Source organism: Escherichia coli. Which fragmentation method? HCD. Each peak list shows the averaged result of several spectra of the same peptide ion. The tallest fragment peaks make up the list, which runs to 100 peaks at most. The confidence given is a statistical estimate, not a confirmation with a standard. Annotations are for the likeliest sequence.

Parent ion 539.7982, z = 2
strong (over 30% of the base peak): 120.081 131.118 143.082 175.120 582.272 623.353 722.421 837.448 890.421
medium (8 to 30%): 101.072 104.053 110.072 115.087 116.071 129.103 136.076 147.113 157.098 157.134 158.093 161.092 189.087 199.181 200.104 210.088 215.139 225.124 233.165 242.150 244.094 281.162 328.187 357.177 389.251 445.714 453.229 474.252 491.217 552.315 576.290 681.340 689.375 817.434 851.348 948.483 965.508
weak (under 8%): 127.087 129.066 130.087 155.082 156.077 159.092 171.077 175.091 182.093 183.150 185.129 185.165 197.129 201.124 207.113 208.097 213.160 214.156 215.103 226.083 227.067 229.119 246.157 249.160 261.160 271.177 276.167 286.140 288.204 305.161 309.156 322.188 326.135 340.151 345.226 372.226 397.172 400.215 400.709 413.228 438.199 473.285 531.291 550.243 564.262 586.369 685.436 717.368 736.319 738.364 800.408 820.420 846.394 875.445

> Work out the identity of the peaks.
101.072 -> imm Q, 136.076 -> imm Y, 158.093 -> y1-17, 175.120 -> y1, 214.156 -> a2, 225.124 -> b2-17, 242.150 -> b2, 271.177 -> y2-17, 286.140 -> int DVA, 288.204 -> y2, 340.151 -> b3-17, 357.177 -> b3, 372.226 -> y3-17, 389.251 -> y3, 474.252 -> y8-18^2, 531.291 -> prec-17^2, 552.315 -> y4, 623.353 -> y5, 722.421 -> y6, 820.420 -> y7-17, 837.448 -> y7, 948.483 -> y8-17, 965.508 -> y8

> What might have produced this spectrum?
LQDVAYTLR [near certain]

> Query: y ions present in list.
y1, y2, y3, y4, y5, y6, y7 and y8.

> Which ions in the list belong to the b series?
b2 and b3.